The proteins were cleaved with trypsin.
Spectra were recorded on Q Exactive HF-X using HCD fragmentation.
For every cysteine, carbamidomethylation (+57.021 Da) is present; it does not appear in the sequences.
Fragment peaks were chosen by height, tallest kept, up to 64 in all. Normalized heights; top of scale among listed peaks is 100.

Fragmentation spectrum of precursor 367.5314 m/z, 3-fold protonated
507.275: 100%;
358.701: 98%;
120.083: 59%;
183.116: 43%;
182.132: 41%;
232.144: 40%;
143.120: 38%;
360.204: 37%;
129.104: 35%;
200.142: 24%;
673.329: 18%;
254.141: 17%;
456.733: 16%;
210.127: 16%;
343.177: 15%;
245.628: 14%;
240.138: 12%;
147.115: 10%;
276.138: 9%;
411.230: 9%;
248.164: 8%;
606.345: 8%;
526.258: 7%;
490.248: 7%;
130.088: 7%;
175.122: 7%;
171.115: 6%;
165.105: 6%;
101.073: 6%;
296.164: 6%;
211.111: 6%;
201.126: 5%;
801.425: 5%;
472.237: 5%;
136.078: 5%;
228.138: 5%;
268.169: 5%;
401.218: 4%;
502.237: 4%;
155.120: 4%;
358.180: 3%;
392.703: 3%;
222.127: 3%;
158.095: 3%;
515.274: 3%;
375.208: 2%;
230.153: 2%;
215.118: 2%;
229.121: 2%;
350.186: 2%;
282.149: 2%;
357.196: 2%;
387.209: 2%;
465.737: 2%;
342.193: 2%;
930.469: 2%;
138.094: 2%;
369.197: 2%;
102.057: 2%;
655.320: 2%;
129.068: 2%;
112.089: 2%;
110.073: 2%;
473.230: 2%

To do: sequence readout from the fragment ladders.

Precursor (3+) at m/z 367.5314: neutral mass 1099.572 Da.

y ladder (C-terminus first), start = water + proton (19.018):
y1 147.115: +128.097 = K
y2 248.164: +101.049 = T
y3 411.230: +163.066 = Y
y4 526.258: +115.028 = D
y5 673.329: +147.071 = F
y6 801.425: +128.096 = K
y7 930.469: +129.044 = E
Final y -> MH+: 170.11 = a gap consistent with A + V, or G + L/I

These steps get as far as (170.11 Da)EKFDYTK, leaving the gaps open.

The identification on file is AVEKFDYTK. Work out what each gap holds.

170.11 = AV (calculated 170.106)
Its calculated mass is 1099.555 Da, and the precursor gives 1099.572.

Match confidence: almost certain
Ion assignments:
102.06,immonium E
120.08,immonium F
129.10,y1-H2O
130.09,y1-NH3
136.08,immonium Y
143.12,a2
147.12,y1
171.12,b2
230.15,y2-H2O
248.16,y2
282.15,b3-H2O
392.70,y6-NH3++
401.22,y6++
411.23,y3
456.73,y7-H2O++
465.74,y7++
515.27,y8++
526.26,y4
655.32,y5-H2O
673.33,y5
801.43,y6
930.47,y7